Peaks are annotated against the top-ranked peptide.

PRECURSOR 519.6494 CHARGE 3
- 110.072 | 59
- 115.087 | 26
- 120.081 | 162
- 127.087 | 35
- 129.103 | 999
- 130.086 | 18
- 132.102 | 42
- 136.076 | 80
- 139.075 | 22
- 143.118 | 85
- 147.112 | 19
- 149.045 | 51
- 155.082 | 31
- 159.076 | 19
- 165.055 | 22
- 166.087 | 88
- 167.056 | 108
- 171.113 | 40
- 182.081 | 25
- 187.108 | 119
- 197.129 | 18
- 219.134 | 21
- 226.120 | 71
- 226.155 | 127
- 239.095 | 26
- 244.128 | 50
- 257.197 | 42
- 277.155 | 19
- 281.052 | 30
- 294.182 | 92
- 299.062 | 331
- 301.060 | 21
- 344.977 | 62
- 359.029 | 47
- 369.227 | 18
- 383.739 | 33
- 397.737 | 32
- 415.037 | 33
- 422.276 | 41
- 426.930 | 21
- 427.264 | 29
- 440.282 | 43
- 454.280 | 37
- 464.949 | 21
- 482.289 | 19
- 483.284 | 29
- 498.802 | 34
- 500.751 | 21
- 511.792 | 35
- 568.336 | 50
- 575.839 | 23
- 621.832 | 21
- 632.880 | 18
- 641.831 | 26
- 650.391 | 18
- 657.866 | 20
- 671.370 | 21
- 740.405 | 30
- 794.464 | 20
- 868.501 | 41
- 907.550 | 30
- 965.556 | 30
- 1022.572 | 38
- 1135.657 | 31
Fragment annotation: 166.087 [y1]; 294.182 [y2]; 422.276 [y3]; 650.391 [y5]; 171.113 [b2]; 794.464 [b8]; 397.737 [b8 2+]; 907.550 [b9]; 454.280 [b9 2+]; 1135.657 [b11]; 568.336 [b11 2+]; 277.155 [y2-NH3]; 143.118 [a2]; 120.081 [immonium F]
Proposed sequence: LGPKGRNAILDKKF
Reliability: highly likely
PTMs: none; Error: +4.2 ppm; Bond coverage: 6 of 13; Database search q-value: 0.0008

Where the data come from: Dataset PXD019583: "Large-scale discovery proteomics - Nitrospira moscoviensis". Organism of origin: Nitrospira moscoviensis. Conditions of this sample: strain: M-1; genome: NZ_CP011801.1; material: cells; medium: NOB mineral salts medium with nitrite; setting: membrane bioreactor, steady state; extract: membrane protein fraction (DDM solubilised). Cleavage enzyme: chymotrypsin. The mass spectrometer was Q Exactive.